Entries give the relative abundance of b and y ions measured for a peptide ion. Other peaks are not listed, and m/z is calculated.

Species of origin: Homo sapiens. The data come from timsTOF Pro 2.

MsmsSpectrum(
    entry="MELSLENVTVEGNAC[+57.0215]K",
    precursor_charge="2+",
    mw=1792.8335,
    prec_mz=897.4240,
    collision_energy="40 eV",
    msms={261.090: (49, "b2"), 307.143: (33, "y2"), 374.174: (36, "b3"), 378.181: (16, "y3"), 461.206: (47, "b4"), 492.223: (49, "y4"), 549.245: (64, "y5"), 574.291: (59, "b5"), 678.288: (100, "y6"), 703.333: (25, "b6"), 777.356: (39, "y7"), 817.376: (32, "b7"), 878.404: (78, "y8"), 916.444: (33, "b8"), 977.472: (31, "y9"), 1017.492: (31, "b9"), 1091.515: (40, "y10"), 1116.561: (26, "b10"), 1220.558: (26, "y11"), 1333.642: (25, "y12"), 1420.674: (51, "y13")}
)

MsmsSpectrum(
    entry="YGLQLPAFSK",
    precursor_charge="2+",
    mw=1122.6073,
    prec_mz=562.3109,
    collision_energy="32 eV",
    msms={334.176: (100, "b3"), 381.213: (58, "y3"), 452.250: (95, "y4"), 462.235: (94, "b4"), 549.303: (36, "y5"), 662.387: (75, "y6"), 790.446: (95, "y7"), 903.530: (82, "y8"), 960.551: (39, "y9")}
)

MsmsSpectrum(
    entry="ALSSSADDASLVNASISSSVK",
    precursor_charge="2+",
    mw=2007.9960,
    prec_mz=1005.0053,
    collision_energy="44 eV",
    msms={333.213: (65, "y3"), 359.193: (65, "b4"), 420.245: (100, "y4"), 446.225: (81, "b5"), 507.277: (50, "y5"), 517.262: (74, "b6"), 632.289: (60, "b7"), 707.393: (85, "y7"), 747.316: (98, "b8"), 778.430: (78, "y8"), 818.353: (34, "b9"), 892.473: (56, "y9"), 905.385: (48, "b10"), 991.542: (55, "y10"), 1018.469: (49, "b11"), 1104.626: (76, "y11"), 1117.537: (46, "b12"), 1191.658: (68, "y12"), 1231.580: (48, "b13"), 1262.695: (25, "y13"), 1302.617: (46, "b14"), 1377.722: (44, "y14")}
)

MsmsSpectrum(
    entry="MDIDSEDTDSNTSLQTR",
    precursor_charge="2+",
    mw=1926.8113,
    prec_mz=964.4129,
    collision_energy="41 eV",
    msms={404.225: (58, "y3"), 475.186: (100, "b4"), 517.309: (21, "y4"), 562.218: (55, "b5"), 604.341: (50, "y5"), 691.260: (42, "b6"), 705.389: (14, "y6"), 806.287: (49, "b7"), 819.432: (33, "y7"), 906.464: (61, "y8"), 1021.491: (7, "y9"), 1237.566: (33, "y11")}
)

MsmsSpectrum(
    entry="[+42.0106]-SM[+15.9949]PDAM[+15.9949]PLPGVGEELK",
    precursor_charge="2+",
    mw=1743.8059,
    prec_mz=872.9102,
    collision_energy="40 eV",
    msms={389.239: (81, "y3"), 489.165: (50, "b4"), 560.202: (96, "b5"), 575.304: (91, "y5"), 707.237: (100, "b6"), 731.393: (54, "y7"), 828.446: (54, "y8"), 1038.583: (28, "y10"), 1256.656: (78, "y12")}
)